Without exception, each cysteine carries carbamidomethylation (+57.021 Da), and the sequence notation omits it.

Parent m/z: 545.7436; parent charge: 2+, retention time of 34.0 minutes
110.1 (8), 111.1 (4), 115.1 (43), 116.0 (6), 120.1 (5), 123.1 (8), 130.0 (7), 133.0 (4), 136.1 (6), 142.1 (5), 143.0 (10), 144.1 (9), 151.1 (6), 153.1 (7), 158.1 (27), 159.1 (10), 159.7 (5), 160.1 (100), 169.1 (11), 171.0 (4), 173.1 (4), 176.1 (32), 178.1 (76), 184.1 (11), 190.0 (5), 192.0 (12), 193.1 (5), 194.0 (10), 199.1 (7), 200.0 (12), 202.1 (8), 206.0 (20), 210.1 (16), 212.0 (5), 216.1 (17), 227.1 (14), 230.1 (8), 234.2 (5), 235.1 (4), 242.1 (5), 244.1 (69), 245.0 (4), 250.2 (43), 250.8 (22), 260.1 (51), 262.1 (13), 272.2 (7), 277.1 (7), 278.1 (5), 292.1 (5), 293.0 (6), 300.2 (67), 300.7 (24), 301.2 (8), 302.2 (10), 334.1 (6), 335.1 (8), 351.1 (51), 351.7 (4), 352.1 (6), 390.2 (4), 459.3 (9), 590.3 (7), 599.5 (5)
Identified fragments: Imm-H 110.1, Imm-Y 136.1, b2-H2O 169.1, a3 216.1, y2 227.1, b3 244.1, y3 390.2, y5 590.3
Peptide matches:
#1 EGGGSLAEYHA | 55%
Observed mass: 1089.473 Da

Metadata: Digestion was done with trypsin. Precursor fragmentation: HCD. Expect fragment mass errors of up to 0.5 m/z.